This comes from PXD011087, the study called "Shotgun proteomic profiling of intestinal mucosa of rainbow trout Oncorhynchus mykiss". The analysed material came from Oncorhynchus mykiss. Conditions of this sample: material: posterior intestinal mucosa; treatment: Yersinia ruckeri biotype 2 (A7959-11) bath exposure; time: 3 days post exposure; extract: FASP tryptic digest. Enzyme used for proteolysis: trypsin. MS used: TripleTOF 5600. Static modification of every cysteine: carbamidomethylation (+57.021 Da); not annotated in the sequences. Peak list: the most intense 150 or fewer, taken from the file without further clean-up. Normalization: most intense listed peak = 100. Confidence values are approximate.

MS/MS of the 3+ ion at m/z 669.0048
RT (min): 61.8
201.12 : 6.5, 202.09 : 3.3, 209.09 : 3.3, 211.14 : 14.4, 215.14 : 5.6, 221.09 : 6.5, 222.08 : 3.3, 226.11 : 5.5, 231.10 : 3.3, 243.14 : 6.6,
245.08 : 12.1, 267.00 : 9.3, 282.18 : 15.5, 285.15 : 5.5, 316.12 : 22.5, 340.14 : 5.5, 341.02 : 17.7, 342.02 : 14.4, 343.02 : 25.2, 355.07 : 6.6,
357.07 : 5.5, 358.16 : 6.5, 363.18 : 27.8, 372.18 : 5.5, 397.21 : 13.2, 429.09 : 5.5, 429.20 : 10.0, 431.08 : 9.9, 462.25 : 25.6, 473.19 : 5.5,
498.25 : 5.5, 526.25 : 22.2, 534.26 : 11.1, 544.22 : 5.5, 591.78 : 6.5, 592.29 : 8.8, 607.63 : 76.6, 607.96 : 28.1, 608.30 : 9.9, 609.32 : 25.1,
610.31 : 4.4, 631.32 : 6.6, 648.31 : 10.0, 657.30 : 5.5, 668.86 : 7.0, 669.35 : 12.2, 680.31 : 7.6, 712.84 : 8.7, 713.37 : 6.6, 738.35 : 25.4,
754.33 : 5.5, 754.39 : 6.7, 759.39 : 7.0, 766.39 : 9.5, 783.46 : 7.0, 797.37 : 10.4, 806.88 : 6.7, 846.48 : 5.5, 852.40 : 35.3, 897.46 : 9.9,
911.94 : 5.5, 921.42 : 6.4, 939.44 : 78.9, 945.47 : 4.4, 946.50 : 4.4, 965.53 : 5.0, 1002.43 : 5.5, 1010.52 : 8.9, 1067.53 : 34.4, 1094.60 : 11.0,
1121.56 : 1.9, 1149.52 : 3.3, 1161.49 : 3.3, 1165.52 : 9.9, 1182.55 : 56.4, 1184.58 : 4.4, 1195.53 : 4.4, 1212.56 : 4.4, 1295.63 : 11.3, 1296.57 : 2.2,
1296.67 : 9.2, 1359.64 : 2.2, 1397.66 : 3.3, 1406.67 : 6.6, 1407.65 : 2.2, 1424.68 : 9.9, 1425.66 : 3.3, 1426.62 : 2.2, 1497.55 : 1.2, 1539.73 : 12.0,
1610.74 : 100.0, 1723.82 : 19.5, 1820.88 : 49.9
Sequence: LAPIADEIDKSNEFVGMR (confident)
Mods: none; Monoisotopic mass: 2003.9986 Da; Precursor mass error: -3.0 ppm; Backbone bonds with an ion: 14 of 17; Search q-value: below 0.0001; Measured neutral mass: 2003.993 Da; Order taken from the database: L1-A2, G16-R18
Annotated peaks: 363.18 y3+ | 462.25 y4+ | 609.32 y5+ | 738.35 y6+ | 852.40 y7+ | 939.44 y8+ | 1067.53 y9+ | 534.26 y9++ | 1182.55 y10+ | 591.78 y10++ | 1295.63 y11+ | 648.31 y11++ | 1424.68 y12+ | 712.84 y12++ | 1539.73 y13+ | 1610.74 y14+ | 1723.82 y15+ | 1820.88 y16+ | 607.63 y16+++ | 282.18 b3+ | 592.29 y5-NH3+ | 921.42 y8-H2O+ | 1165.52 y10-NH3+ | 1406.67 y12-H2O+ | 1407.65 y12-NH3+ | 797.37 y14-NH3++ | 211.14 int PI | 245.08 int DE | 316.12 int ADE | 429.20 int IADE | 473.19 int DEID | 607.96 y16+++ isotope | 608.30 y16+++ 2nd isotope